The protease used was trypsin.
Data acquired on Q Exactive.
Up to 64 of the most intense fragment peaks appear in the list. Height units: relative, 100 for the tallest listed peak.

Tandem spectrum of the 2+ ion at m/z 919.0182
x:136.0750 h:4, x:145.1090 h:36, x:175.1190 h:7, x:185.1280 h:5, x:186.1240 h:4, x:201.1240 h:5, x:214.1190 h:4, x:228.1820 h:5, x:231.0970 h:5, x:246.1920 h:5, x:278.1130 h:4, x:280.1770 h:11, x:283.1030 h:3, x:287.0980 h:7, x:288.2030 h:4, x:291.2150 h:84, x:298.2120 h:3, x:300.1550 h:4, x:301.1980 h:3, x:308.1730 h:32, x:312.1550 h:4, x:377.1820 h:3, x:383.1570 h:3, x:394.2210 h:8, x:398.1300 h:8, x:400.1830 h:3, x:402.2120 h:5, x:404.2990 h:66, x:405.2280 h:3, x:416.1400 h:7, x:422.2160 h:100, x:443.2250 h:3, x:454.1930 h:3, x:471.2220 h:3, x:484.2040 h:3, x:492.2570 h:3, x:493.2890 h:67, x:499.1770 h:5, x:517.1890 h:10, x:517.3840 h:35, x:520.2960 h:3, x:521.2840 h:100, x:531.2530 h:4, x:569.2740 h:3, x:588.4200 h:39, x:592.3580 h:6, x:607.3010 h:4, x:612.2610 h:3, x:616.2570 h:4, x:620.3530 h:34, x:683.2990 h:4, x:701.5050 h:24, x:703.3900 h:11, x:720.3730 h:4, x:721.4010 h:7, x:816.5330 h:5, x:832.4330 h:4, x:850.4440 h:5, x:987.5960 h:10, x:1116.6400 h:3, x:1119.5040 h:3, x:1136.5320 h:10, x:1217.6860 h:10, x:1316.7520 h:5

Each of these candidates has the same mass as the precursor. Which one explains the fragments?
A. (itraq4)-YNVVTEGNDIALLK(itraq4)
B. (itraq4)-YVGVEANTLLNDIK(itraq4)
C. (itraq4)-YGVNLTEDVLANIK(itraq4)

Option A. Matched b and y ions per candidate: 17 for A, 3 for B and 3 for C.

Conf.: confident
Ions assigned:
Y immonium: 136.0750
intact tag: 145.1090
int. IA: 185.1280
int. NV-CO: 186.1240
int. VT: 201.1240
int. NV: 214.1190
int. TE: 231.0970
a1: 280.1770
int. GND: 287.0980
y1: 291.2150
int. IAL: 298.2120
int. DIA: 300.1550
b1: 308.1730
a2: 394.2210
int. GNDI: 400.1830
y2: 404.2990
int. EGND: 416.1400
b2: 422.2160
a3: 493.2890
y3: 517.3840
b3: 521.2840
y4: 588.4200
a4: 592.3580
b4: 620.3530
y5: 701.5050
b5-H2O: 703.3900
b5: 721.4010
y6: 816.5330
b6-H2O: 832.4330
b6: 850.4440
y8: 987.5960
y9: 1116.6400
b9-NH3: 1119.5040
b9: 1136.5320
y10: 1217.6860
y11: 1316.7520